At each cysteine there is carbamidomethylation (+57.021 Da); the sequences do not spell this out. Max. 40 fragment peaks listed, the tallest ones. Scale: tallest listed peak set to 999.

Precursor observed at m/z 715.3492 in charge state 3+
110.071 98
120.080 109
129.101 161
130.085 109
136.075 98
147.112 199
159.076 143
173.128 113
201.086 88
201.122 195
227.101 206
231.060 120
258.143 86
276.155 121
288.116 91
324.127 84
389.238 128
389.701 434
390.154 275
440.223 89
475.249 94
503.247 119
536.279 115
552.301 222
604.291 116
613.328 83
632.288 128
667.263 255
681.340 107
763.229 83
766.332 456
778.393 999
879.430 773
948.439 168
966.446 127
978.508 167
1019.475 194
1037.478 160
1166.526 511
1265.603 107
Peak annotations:
147.11	y1 +K
276.16	y2 +E
389.24	y3 +I
552.30	y4 +Y
681.34	y5 +E
778.39	y6 +P
389.70	y6²⁺
440.22	y7²⁺ +T
978.51	y8 +V
231.06	b2 +N(+0.98)D
667.26	b6
766.33	b7 +V
966.45	b9 +IS
1037.48	b10 +A
1166.53	b11 +E
1265.60	b12 +V
129.10	y1-H2O
130.09	y1-NH3
258.14	y2-H2O
948.44	b9-H2O
1019.48	b10-H2O
159.08	internal SA
173.13	internal IS-CO
201.09	internal AE
201.12	internal IS
227.10	internal PE
288.12	internal SAE
324.13	internal ADH
503.25	internal PEYI
632.29	internal PEYIE
110.07	Imm-H
136.08	Imm-Y
Top candidate: N(+0.98)DIADHVISAEVTPEYIEK
P(correct): 99%
Cleavages seen: 13 of 18 | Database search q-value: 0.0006 | Precursor neutral mass: 2143.026 Da | Order taken from the database: N1-D2, I3-H6, I8-S9

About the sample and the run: Enzyme used for proteolysis: trypsin. How were the spectra acquired? On Orbitrap Exploris 480, using HCD.